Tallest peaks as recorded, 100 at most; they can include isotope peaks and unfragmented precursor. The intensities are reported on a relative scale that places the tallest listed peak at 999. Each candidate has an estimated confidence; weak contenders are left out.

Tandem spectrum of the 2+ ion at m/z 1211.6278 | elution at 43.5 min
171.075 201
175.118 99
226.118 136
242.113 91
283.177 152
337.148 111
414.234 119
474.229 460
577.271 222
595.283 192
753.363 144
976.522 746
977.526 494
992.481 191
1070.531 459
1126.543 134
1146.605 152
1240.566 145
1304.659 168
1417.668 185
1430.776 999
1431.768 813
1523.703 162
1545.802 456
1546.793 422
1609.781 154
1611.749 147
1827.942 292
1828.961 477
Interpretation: GPPGSAGAPGKDGLNGLP[+15.9949]GPIGPP[+15.9949]GPR (confidence 30%)
Peak assignments:
- y1, 175.118
- y10, 976.522
- y15, 1430.776
- y16, 1545.802
- b8, 595.283
- b12, 992.481
- b8-H2O, 577.271
- int. P[+15.9949]G, 171.075
- int. GAP, 226.118
- int. PGS, 242.113
- int. PGK, 283.177
- int. KDGL, 414.234
- y10 iso1, 977.526
- y15 iso1, 1431.768
- y16 iso1, 1546.793

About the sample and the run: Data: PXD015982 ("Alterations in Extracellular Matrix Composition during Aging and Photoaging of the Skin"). Species sampled: Homo sapiens. The study examines how intrinsic aging and photoaging change the proteomic composition of the human dermal extracellular matrix. Skin from six donors in two groups (likely young and aged) was sampled at the hip, the inner arm (sun-protected) and the forearm (sun-exposed). Each sample was split into sequential cellular, soluble ECM and insoluble ECM fractions, which were analysed separately. The sample: material: skin, inner arm (sun-protected); extract: insoluble ECM fraction (CNBr digest). Proteins were subjected to digestion with trypsin. What were the spectra measured on? LTQ Orbitrap Velos.